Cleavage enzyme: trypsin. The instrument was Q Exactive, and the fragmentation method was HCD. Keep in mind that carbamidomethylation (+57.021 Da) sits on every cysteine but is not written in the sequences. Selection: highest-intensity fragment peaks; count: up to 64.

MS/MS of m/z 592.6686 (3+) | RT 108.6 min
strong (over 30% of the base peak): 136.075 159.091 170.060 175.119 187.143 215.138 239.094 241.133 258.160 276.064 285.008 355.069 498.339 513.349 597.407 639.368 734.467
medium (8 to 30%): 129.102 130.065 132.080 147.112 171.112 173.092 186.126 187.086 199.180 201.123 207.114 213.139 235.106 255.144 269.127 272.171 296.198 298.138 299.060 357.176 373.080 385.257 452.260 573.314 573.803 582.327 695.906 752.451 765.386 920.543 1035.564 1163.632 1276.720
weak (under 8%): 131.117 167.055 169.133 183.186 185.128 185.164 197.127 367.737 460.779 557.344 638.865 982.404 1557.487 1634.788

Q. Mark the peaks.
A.
175.119 y1 +R
272.171 y2 +P
385.257 y3 +L
498.339 y4 +I
597.407 y5 +V
734.467 y6 +H
367.737 y6^2+
920.543 y7 +W
460.779 y7^2+
1035.564 y8 +D
1163.632 y9 +Q
582.327 y9^2+
1276.720 y10 +L
638.865 y10^2+
255.144 y2-NH3
452.260 y7-NH3^2+
573.314 y9-H2O^2+
573.803 y9-NH3^2+
258.160 a2
357.176 internal LQD
159.091 Imm-W

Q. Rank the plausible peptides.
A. WVTLLQDWHVILPR
Reliability: confident, 99%
Other candidates: none found

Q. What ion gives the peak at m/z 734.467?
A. The peak at m/z 734.467 is y6: the last 6 residues (HVILPR), charge 1+.

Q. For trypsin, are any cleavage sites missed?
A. No missed sites.

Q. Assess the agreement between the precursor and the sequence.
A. Calculated m/z: 592.6700; error: -2.4 ppm.

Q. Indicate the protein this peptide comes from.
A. Plasmanylethanolamine desaturase 1 (PEDS1, A5PLL7), residues 198 to 211 (other genes whose proteins hold it: 1).